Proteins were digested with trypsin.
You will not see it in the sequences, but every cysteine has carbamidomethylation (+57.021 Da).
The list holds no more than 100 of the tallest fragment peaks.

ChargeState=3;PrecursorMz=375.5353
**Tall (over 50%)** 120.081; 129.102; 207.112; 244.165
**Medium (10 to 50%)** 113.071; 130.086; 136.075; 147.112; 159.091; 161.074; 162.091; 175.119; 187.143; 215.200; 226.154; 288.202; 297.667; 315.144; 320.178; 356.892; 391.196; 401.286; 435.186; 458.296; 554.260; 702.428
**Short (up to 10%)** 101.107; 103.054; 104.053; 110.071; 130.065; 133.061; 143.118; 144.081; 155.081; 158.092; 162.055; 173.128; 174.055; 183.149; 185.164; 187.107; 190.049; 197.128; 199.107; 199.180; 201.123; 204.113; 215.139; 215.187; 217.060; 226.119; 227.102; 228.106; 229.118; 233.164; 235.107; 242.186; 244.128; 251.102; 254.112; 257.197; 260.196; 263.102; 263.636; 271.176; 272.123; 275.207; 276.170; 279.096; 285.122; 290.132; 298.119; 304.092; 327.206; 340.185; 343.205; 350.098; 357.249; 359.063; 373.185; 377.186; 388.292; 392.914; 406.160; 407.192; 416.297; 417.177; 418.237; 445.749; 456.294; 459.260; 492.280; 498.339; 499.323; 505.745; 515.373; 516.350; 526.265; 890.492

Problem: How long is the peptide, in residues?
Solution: Peptide length = 9 residues.

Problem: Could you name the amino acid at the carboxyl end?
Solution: K, lysine.

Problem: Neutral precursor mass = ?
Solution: Mass (neutral) 1123.584 Da, computed as (m/z − 1.00728) × 3.

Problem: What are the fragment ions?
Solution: 147.11 = y_1 +K, 275.21 = y_2 +K, 388.29 = y_3 +L, 516.35 = y_4 +Q, 702.43 = y_5 +W, 890.49 = y_7 +GM, 445.75 = y_7++, 235.11 = b_2 +SF, 129.10 = y_1-H2O, 130.09 = y_1-NH3, 257.20 = y_2-H2O, 498.34 = y_4-H2O, 499.32 = y_4-NH3, 343.21 = y_5-NH3++, 207.11 = a_2, 101.11 = immonium K, 104.05 = immonium M, 120.08 = immonium F, 159.09 = immonium W

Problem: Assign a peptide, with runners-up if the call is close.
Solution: SFGMWQLKK, secure, 99%

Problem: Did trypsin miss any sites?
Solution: 1 found, after K8.

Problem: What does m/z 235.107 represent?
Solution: m/z 235.107 is b_2: the first 2 residues (SF), charge 1+.

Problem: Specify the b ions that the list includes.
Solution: b2.